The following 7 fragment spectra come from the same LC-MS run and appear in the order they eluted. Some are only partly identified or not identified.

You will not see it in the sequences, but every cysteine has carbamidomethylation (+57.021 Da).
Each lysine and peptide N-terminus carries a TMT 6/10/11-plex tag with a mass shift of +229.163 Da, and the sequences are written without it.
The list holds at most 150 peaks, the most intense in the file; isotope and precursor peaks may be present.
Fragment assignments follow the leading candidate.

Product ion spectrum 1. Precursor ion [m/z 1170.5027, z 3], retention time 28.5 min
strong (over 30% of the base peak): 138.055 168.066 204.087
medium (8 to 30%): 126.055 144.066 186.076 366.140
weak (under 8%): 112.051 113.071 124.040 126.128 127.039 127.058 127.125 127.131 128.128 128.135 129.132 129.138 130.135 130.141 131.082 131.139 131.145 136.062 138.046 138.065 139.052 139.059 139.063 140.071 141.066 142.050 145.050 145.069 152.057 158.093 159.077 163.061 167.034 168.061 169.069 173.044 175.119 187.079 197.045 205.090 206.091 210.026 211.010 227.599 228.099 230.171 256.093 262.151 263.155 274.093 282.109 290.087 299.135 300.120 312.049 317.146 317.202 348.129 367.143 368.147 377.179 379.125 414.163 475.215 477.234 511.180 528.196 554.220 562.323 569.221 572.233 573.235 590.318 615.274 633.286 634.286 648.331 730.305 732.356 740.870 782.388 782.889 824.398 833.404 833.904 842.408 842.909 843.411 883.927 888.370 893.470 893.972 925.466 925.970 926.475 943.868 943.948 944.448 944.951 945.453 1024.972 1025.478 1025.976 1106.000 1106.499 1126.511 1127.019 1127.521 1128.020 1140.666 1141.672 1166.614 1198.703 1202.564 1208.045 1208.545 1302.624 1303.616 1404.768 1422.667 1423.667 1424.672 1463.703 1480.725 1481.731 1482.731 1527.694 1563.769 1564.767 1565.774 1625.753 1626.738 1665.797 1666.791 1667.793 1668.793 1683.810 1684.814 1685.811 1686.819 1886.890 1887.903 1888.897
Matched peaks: no assignments
Assignment: not identified
Observed mass: 3508.486 Da

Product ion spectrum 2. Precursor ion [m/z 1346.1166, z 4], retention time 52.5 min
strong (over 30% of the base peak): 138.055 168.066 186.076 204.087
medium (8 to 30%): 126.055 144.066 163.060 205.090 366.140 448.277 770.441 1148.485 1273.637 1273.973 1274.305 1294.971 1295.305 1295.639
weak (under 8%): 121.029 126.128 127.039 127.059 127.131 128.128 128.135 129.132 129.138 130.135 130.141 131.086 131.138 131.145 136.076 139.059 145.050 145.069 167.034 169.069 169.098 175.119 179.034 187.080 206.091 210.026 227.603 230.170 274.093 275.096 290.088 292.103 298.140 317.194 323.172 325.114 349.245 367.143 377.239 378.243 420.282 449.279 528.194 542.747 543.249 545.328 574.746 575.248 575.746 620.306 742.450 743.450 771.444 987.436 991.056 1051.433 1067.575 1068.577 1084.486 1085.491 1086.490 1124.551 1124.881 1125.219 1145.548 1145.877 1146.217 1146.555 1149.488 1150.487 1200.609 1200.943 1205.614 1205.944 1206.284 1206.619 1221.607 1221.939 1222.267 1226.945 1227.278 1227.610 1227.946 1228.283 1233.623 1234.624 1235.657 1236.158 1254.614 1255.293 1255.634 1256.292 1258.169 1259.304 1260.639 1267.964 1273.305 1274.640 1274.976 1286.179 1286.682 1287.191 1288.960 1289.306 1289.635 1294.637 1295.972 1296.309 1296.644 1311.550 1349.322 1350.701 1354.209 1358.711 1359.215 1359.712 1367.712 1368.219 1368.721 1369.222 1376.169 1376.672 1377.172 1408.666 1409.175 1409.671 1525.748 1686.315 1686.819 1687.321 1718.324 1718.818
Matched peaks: {"175.119": "y1 +R", "317.194": "y3 +AA", "1051.433": "y9", "1148.485": "y10 +P", "574.746": "y10++", "1311.550": "y11 +Y", "377.239": "b1 +F", "448.277": "b2 +A", "545.328": "b3 +P", "770.441": "b5 +PQ", "1067.575": "b8 +PAE", "1350.701": "b10 +PW", "991.056": "b14++", "987.436": "y9-CH4SO", "1084.486": "y10-CH4SO", "542.747": "y10-CH4SO++", "1354.209": "b21-H2O++", "349.245": "a1", "420.282": "a2", "742.450": "a5", "138.055": "HexNAc fragment oxonium", "144.066": "HexNAc fragment oxonium", "168.066": "HexNAc-2H2O oxonium", "186.076": "HexNAc-H2O oxonium", "204.087": "HexNAc oxonium", "366.140": "HexHexNAc oxonium", "528.194": "Hex2HexNAc oxonium", "1226.945": "Y0+++", "1294.637": "Y1+++", "169.098": "int(AP)", "298.140": "int(PAE)", "323.172": "int(PPQ)", "620.306": "int(PPQPAE)", "136.076": "imm Y", "230.170": "intact tag", "126.128": "tag reporter", "127.131": "tag reporter", "128.128": "tag reporter", "128.135": "tag reporter", "129.132": "tag reporter", "129.138": "tag reporter", "130.135": "tag reporter", "130.141": "tag reporter", "131.138": "tag reporter", "131.145": "tag reporter", "139.059": "HexNAc fragment oxonium isotope", "145.069": "HexNAc fragment oxonium isotope", "169.069": "HexNAc-2H2O oxonium isotope", "187.080": "HexNAc-H2O oxonium isotope", "205.090": "HexNAc oxonium isotope", "206.091": "HexNAc oxonium 2nd isotope", "367.143": "HexHexNAc oxonium isotope", "378.243": "b1 isotope", "449.279": "b2 isotope", "543.249": "y10-CH4SO++ isotope", "575.248": "y10++ isotope", "575.746": "y10++ 2nd isotope", "743.450": "a5 isotope", "771.444": "b5 isotope", "1068.577": "b8 isotope", "1085.491": "y10-CH4SO isotope", "1086.490": "y10-CH4SO 2nd isotope", "1149.488": "y10 isotope", "1150.487": "y10 2nd isotope", "1227.278": "Y0+++ isotope", "1227.610": "Y0+++ 2nd isotope", "1227.946": "Y0+++ 3rd isotope", "1294.971": "Y1+++ isotope", "1295.305": "Y1+++ 2nd isotope", "1295.639": "Y1+++ 3rd isotope"}
Assignment: FAPPQPAEPWSSVKNATTYPPM[Oxidation]CSQDAAR, glycosylated (about 1703 Da of glycan, composition uncertain) (confidence 90%)
Observed mass: 5380.437 Da

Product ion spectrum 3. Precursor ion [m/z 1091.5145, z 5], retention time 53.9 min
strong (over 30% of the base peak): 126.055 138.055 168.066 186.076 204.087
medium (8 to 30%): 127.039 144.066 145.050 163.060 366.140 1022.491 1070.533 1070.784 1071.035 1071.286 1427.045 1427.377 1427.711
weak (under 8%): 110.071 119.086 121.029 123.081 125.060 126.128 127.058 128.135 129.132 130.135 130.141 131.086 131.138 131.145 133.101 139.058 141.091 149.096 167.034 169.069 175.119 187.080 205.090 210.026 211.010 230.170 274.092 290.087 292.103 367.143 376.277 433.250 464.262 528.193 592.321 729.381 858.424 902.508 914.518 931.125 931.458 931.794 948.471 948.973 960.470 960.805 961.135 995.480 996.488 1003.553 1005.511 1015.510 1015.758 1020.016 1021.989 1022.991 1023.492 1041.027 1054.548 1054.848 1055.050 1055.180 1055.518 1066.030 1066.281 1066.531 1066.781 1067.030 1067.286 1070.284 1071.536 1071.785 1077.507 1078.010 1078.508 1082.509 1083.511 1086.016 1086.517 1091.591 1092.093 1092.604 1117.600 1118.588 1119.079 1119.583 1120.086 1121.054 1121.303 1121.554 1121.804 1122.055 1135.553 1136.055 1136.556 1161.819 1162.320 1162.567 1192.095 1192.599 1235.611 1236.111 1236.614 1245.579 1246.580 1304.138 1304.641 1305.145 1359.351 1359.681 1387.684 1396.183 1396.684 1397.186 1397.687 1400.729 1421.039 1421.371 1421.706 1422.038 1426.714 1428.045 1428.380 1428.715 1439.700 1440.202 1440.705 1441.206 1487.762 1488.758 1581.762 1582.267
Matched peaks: {"175.119": "y1 +R", "464.262": "y4 +AAF", "592.321": "y5 +Q", "729.381": "y6 +H", "858.424": "y7 +E", "995.480": "y8 +H", "1082.509": "y9 +S", "1245.579": "y10 +Y", "1021.989": "y17++", "1086.016": "y18++ +Q", "1135.553": "y19++ +V", "1192.095": "y20++ +L", "1235.611": "y21++ +S", "1304.138": "y22++ +H", "1396.183": "y24++ +PS", "931.125": "y24+++", "1439.700": "y25++ +S", "914.518": "b6", "1077.507": "y18-NH3++", "138.055": "HexNAc fragment oxonium", "144.066": "HexNAc fragment oxonium", "168.066": "HexNAc-2H2O oxonium", "186.076": "HexNAc-H2O oxonium", "204.087": "HexNAc oxonium", "366.140": "HexHexNAc oxonium", "528.193": "Hex2HexNAc oxonium", "1070.284": "Y1++++", "1121.054": "Y2++++", "1426.714": "Y1+++", "110.071": "imm H", "230.170": "intact tag", "126.128": "tag reporter", "128.135": "tag reporter", "129.132": "tag reporter", "130.135": "tag reporter", "130.141": "tag reporter", "131.138": "tag reporter", "131.145": "tag reporter", "139.058": "HexNAc fragment oxonium isotope", "169.069": "HexNAc-2H2O oxonium isotope", "187.080": "HexNAc-H2O oxonium isotope", "205.090": "HexNAc oxonium isotope", "367.143": "HexHexNAc oxonium isotope", "931.458": "y24+++ isotope", "931.794": "y24+++ 2nd isotope", "996.488": "y8 isotope", "1022.491": "y17++ isotope", "1022.991": "y17++ 2nd isotope", "1023.492": "y17++ 3rd isotope", "1070.533": "Y1++++ isotope", "1070.784": "Y1++++ 2nd isotope", "1071.035": "Y1++++ 3rd isotope", "1078.010": "y18-NH3++ isotope", "1078.508": "y18-NH3++ 2nd isotope", "1083.511": "y9 isotope", "1086.517": "y18++ isotope", "1121.303": "Y2++++ isotope", "1121.554": "Y2++++ 2nd isotope", "1121.804": "Y2++++ 3rd isotope", "1136.055": "y19++ isotope", "1136.556": "y19++ 2nd isotope", "1192.599": "y20++ isotope", "1236.111": "y21++ isotope", "1236.614": "y21++ 2nd isotope", "1246.580": "y10 isotope", "1304.641": "y22++ isotope", "1305.145": "y22++ 2nd isotope", "1396.684": "y24++ isotope", "1397.186": "y24++ 2nd isotope", "1397.687": "y24++ 3rd isotope", "1427.045": "Y1+++ isotope", "1427.377": "Y1+++ 2nd isotope", "1427.711": "Y1+++ 3rd isotope", "1440.202": "y25++ isotope", "1440.705": "y25++ 2nd isotope", "1441.206": "y25++ 3rd isotope"}
Assignment: LENITNPWSPSHSLVQPTLEQTQYSHEHQAAFR carrying about 1379 Da of N-glycan of unsettled composition (confidence 90%)
Observed mass: 5452.536 Da

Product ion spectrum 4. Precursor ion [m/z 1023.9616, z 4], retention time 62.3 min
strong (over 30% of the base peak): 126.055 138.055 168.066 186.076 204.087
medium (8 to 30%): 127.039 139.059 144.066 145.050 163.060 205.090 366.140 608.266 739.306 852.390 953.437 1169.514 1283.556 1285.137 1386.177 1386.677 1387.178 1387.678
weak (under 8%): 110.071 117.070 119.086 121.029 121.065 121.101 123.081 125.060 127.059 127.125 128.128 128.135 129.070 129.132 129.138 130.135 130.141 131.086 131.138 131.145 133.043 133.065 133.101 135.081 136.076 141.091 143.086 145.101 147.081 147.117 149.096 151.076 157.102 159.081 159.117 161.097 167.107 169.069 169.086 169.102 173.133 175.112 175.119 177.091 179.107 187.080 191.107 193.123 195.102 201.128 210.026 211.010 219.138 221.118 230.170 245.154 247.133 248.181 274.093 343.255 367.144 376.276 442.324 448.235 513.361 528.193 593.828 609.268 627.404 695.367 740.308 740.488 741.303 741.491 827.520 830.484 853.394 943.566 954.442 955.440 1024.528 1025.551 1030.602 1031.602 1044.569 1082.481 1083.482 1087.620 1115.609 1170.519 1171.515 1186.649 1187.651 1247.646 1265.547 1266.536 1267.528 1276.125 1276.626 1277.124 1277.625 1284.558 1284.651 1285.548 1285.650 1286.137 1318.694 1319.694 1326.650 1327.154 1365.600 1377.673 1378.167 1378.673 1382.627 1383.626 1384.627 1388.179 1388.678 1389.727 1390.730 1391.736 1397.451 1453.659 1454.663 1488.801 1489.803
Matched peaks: no assignments
Assignment: unassigned
Observed mass: 4091.817 Da

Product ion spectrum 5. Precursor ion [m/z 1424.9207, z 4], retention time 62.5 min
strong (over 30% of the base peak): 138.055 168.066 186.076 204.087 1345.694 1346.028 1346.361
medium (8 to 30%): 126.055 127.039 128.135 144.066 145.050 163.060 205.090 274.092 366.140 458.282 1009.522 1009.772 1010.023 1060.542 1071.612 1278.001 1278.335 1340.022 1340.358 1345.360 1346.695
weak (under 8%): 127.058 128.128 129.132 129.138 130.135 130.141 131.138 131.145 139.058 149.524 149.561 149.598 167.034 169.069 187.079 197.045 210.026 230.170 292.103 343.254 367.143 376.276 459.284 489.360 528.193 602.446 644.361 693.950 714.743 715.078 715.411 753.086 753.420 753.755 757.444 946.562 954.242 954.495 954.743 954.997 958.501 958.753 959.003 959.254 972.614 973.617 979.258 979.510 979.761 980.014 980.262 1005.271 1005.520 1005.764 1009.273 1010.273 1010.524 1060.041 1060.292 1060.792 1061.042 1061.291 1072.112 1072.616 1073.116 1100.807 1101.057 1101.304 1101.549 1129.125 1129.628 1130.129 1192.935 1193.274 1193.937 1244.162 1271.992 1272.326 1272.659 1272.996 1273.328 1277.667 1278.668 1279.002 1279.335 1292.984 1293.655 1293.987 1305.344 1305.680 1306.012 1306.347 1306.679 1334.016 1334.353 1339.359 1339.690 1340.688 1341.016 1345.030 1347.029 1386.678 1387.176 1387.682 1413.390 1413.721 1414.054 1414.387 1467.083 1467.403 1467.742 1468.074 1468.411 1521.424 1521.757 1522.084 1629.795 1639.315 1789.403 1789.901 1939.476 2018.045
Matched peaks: {"376.276": "y1 +K", "489.360": "y2 +I", "602.446": "y3 +I", "972.614": "y6 +PCI", "693.950": "y8++ +GK", "946.562": "y12++", "1071.612": "y14++ +SY", "714.743": "y14+++", "1129.125": "y15++ +D", "753.086": "y15+++", "343.254": "b1 +L", "458.282": "b2 +D", "644.361": "b3 +W", "757.444": "b4 +L", "138.055": "HexNAc fragment oxonium", "144.066": "HexNAc fragment oxonium", "168.066": "HexNAc-2H2O oxonium", "186.076": "HexNAc-H2O oxonium", "204.087": "HexNAc oxonium", "366.140": "HexHexNAc oxonium", "528.193": "Hex2HexNAc oxonium", "958.501": "Y0++++", "1009.273": "Y1++++", "1060.041": "Y2++++", "1277.667": "Y0+++", "1345.360": "Y1+++", "1467.083": "Y3+++", "230.170": "intact tag", "128.128": "tag reporter", "128.135": "tag reporter", "129.132": "tag reporter", "129.138": "tag reporter", "130.135": "tag reporter", "130.141": "tag reporter", "131.138": "tag reporter", "131.145": "tag reporter", "139.058": "HexNAc fragment oxonium isotope", "169.069": "HexNAc-2H2O oxonium isotope", "187.079": "HexNAc-H2O oxonium isotope", "205.090": "HexNAc oxonium isotope", "367.143": "HexHexNAc oxonium isotope", "459.284": "b2 isotope", "715.078": "y14+++ isotope", "715.411": "y14+++ 2nd isotope", "753.420": "y15+++ isotope", "753.755": "y15+++ 2nd isotope", "958.753": "Y0++++ isotope", "959.003": "Y0++++ 2nd isotope", "959.254": "Y0++++ 3rd isotope", "973.617": "y6 isotope", "1009.522": "Y1++++ isotope", "1009.772": "Y1++++ 2nd isotope", "1010.023": "Y1++++ 3rd isotope", "1060.292": "Y2++++ isotope", "1060.542": "Y2++++ 2nd isotope", "1060.792": "Y2++++ 3rd isotope", "1072.112": "y14++ isotope", "1072.616": "y14++ 2nd isotope", "1073.116": "y14++ 3rd isotope", "1129.628": "y15++ isotope", "1130.129": "y15++ 2nd isotope", "1278.001": "Y0+++ isotope", "1278.335": "Y0+++ 2nd isotope", "1278.668": "Y0+++ 3rd isotope", "1345.694": "Y1+++ isotope", "1346.028": "Y1+++ 2nd isotope", "1346.361": "Y1+++ 3rd isotope"}
Assignment: LDWLGNCSGLNDDSYGYREGKPCIIIK, glycosylated (about 1865 Da of glycan, composition uncertain), taking the precursor as the M+1 isotope peak (confidence 90%)
Observed mass: 5695.654 Da

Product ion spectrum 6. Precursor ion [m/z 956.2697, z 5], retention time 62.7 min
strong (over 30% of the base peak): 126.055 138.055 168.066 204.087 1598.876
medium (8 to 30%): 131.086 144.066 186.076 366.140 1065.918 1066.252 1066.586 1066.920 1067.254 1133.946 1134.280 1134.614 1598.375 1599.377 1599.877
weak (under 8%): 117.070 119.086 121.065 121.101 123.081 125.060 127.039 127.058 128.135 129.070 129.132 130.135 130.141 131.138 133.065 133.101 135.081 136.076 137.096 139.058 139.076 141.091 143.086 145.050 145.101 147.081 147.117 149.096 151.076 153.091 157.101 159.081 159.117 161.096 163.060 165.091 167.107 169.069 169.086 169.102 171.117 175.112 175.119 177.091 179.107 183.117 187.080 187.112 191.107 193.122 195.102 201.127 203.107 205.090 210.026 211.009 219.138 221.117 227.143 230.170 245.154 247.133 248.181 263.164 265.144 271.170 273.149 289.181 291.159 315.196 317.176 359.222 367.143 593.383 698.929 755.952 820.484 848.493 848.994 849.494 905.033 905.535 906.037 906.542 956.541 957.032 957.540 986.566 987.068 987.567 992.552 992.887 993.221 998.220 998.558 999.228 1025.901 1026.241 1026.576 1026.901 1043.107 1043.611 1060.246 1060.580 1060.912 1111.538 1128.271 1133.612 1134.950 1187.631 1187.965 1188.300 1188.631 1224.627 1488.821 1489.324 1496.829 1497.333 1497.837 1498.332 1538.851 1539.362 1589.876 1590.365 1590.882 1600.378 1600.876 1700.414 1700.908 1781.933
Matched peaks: {"175.119": "y1 +R", "593.383": "b8++", "698.929": "b10++ +PN", "755.952": "b11++ +N", "848.493": "b13++ +QG", "905.033": "b14++ +L", "986.566": "b15++ +Y", "1043.107": "b16++ +I", "138.055": "HexNAc fragment oxonium", "144.066": "HexNAc fragment oxonium", "168.066": "HexNAc-2H2O oxonium", "186.076": "HexNAc-H2O oxonium", "204.087": "HexNAc oxonium", "366.140": "HexHexNAc oxonium", "998.220": "Y0+++", "1065.918": "Y1+++", "1133.612": "Y2+++", "1187.631": "Y3+++", "1496.829": "Y0++", "1598.375": "Y1++", "136.076": "imm Y", "230.170": "intact tag", "128.135": "tag reporter", "129.132": "tag reporter", "130.135": "tag reporter", "130.141": "tag reporter", "131.138": "tag reporter", "139.058": "HexNAc fragment oxonium isotope", "169.069": "HexNAc-2H2O oxonium isotope", "187.080": "HexNAc-H2O oxonium isotope", "205.090": "HexNAc oxonium isotope", "367.143": "HexHexNAc oxonium isotope", "848.994": "b13++ isotope", "849.494": "b13++ 2nd isotope", "905.535": "b14++ isotope", "906.037": "b14++ 2nd isotope", "906.542": "b14++ 3rd isotope", "987.068": "b15++ isotope", "987.567": "b15++ 2nd isotope", "998.558": "Y0+++ isotope", "1043.611": "b16++ isotope", "1066.252": "Y1+++ isotope", "1066.586": "Y1+++ 2nd isotope", "1066.920": "Y1+++ 3rd isotope", "1133.946": "Y2+++ isotope", "1134.280": "Y2+++ 2nd isotope", "1134.614": "Y2+++ 3rd isotope", "1187.965": "Y3+++ isotope", "1188.300": "Y3+++ 2nd isotope", "1188.631": "Y3+++ 3rd isotope", "1497.333": "Y0++ isotope", "1497.837": "Y0++ 2nd isotope", "1498.332": "Y0++ 3rd isotope", "1598.876": "Y1++ isotope", "1599.377": "Y1++ 2nd isotope", "1599.877": "Y1++ 3rd isotope"}
Assignment: VILRPYLTPNNQGLYIFQGN[Glycan:HexNAc4Hex6]STVR (confidence 90%)
Molecular formula: C202[13C]4H331N40[15N]O87
Observed mass: 4776.312 Da

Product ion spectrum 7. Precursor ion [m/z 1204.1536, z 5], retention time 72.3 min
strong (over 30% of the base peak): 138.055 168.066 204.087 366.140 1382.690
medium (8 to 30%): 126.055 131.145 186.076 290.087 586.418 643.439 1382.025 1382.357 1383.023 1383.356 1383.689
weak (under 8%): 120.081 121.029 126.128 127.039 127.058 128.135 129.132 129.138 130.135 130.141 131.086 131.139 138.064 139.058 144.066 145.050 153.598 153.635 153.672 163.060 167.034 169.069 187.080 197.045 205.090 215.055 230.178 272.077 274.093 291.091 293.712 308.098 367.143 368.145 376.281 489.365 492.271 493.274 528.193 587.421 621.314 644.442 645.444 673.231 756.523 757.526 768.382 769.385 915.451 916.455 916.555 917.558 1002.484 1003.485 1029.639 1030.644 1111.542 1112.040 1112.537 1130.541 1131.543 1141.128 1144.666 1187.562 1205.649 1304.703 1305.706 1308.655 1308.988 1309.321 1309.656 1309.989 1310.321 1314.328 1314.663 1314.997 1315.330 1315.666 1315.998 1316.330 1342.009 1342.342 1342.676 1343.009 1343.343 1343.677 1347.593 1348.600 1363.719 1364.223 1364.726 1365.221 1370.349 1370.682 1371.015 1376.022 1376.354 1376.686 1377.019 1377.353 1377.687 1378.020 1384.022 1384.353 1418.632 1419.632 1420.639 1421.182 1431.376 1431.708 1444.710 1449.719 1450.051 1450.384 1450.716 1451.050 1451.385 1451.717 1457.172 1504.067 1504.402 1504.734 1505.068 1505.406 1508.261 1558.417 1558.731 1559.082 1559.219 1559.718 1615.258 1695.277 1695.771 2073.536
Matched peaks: {"376.281": "y1 +K", "489.365": "y2 +L", "586.418": "y3 +P", "293.712": "y3++", "643.439": "y4 +G", "756.523": "y5 +I", "916.555": "y6 +C", "1029.639": "y7 +L", "1304.703": "y9 +CD", "492.271": "b2 +FD", "621.314": "b3 +E", "768.382": "b4 +F", "915.451": "b5 +F", "1002.484": "b6 +S", "1130.541": "b7 +Q", "1187.562": "b8 +G", "1347.593": "b9 +C", "1418.632": "b10 +A", "138.055": "HexNAc fragment oxonium", "144.066": "HexNAc fragment oxonium", "168.066": "HexNAc-2H2O oxonium", "186.076": "HexNAc-H2O oxonium", "204.087": "HexNAc oxonium", "274.093": "NeuAc-H2O oxonium", "366.140": "HexHexNAc oxonium", "528.193": "Hex2HexNAc oxonium", "1314.328": "Y0+++", "1382.025": "Y1+++", "1449.719": "Y2+++", "120.081": "imm F", "126.128": "tag reporter", "128.135": "tag reporter", "129.132": "tag reporter", "129.138": "tag reporter", "130.135": "tag reporter", "130.141": "tag reporter", "131.139": "tag reporter", "131.145": "tag reporter", "139.058": "HexNAc fragment oxonium isotope", "169.069": "HexNAc-2H2O oxonium isotope", "187.080": "HexNAc-H2O oxonium isotope", "205.090": "HexNAc oxonium isotope", "367.143": "HexHexNAc oxonium isotope", "368.145": "HexHexNAc oxonium 2nd isotope", "493.274": "b2 isotope", "587.421": "y3 isotope", "644.442": "y4 isotope", "645.444": "y4 2nd isotope", "757.526": "y5 isotope", "769.385": "b4 isotope", "916.455": "b5 isotope", "917.558": "y6 isotope", "1003.485": "b6 isotope", "1030.644": "y7 isotope", "1131.543": "b7 isotope", "1305.706": "y9 isotope", "1314.663": "Y0+++ isotope", "1314.997": "Y0+++ 2nd isotope", "1315.330": "Y0+++ 3rd isotope", "1348.600": "b9 isotope", "1382.357": "Y1+++ isotope", "1382.690": "Y1+++ 2nd isotope", "1383.023": "Y1+++ 3rd isotope", "1419.632": "b10 isotope", "1420.639": "b10 2nd isotope", "1450.051": "Y2+++ isotope", "1450.384": "Y2+++ 2nd isotope", "1450.716": "Y2+++ 3rd isotope"}
Assignment: FDEFFSQGCAPGYEKNSTLCDLCIGPLK carrying about 2076 Da of N-glycan of unsettled composition (confidence 90%)
Observed mass: 6015.732 Da

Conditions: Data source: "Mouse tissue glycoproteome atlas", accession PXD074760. Sample source (organism): Mus musculus. Sample details: strain: C57BL/6N; material: small intestine; extract: glycopeptide enriched (ZIC-HILIC); sex: 5 male and 5 female mice plus pooled reference in one TMT set. Digestion protease: trypsin. Acquired on Orbitrap Exploris 240 with HCD.